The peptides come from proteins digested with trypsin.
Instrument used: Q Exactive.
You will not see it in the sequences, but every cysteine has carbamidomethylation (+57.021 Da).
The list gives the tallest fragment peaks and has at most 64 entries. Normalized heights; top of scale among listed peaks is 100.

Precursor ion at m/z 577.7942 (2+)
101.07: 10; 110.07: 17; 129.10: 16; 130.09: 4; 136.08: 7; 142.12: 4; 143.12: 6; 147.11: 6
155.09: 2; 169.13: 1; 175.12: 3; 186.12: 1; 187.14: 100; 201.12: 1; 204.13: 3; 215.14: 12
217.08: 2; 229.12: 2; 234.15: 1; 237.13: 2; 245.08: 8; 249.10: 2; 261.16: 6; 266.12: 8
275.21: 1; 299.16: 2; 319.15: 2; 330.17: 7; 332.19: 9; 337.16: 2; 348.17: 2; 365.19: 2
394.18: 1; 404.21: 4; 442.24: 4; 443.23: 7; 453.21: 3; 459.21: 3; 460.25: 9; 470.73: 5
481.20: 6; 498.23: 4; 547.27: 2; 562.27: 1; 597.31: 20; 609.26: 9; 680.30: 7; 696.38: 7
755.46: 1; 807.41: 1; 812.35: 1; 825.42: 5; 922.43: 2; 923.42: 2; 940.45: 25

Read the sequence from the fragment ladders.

The precursor at m/z 577.7942 with charge 2+ has a neutral mass of 1153.574 Da.

The y-ion series, read from the C-terminus, with a start of 19.018 (water plus a proton):
y1 147.11: +128.09 = K
y2 204.13: +57.02 = G
y3 261.16: +57.03 = G
y4 332.19: +71.03 = A
y5 460.25: +128.06 = Q
y6 597.31: +137.06 = H
y7 696.38: +99.07 = V
y8 825.42: +129.04 = E
y9 940.45: +115.03 = D
From the end of the y ladder to the whole peptide (MH+): 214.13 = a mass that would fit L/I + T

With a proton (1.007) as the starting point, the b ladder from the N-terminus reads:
b2 215.14: +214.13 = a mass that would fit L/I + T
b3 330.17: +115.03 = D
b4 459.21: +129.04 = E

Partial sequence: {214.13}DEVHQAGGK.

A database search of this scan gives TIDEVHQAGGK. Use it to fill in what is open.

Gap 214.13 -> TI (214.132)
Peptide mass: 1153.573 Da (calculated).

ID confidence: very high, 99%
Peak assignments: 101.07 [Q immonium] | 110.07 [H immonium] | 129.10 [y1-18] | 130.09 [y1-17] | 147.11 [y1] | 186.12 [y2-18] | 187.14 [a2] | 201.12 [internal-ID-28] | 204.13 [y2] | 215.14 [b2] | 217.08 [internal-DE-28] | 229.12 [internal-ID] | 237.13 [internal-VH] | 245.08 [internal-DE] | 261.16 [y3] | 266.12 [internal-HQ] | 299.16 [y6(2+)] | 330.17 [b3] | 332.19 [y4] | 337.16 [internal-HQA] | 365.19 [internal-VHQ] | 404.21 [y8-18(2+)] | 443.23 [y5-17] | 459.21 [b4] | 460.25 [y5] | 470.73 [y9(2+)] | 481.20 [internal-DEVH] | 597.31 [y6] | 696.38 [y7] | 807.41 [y8-18] | 825.42 [y8] | 922.43 [y9-18] | 923.42 [y9-17] | 940.45 [y9]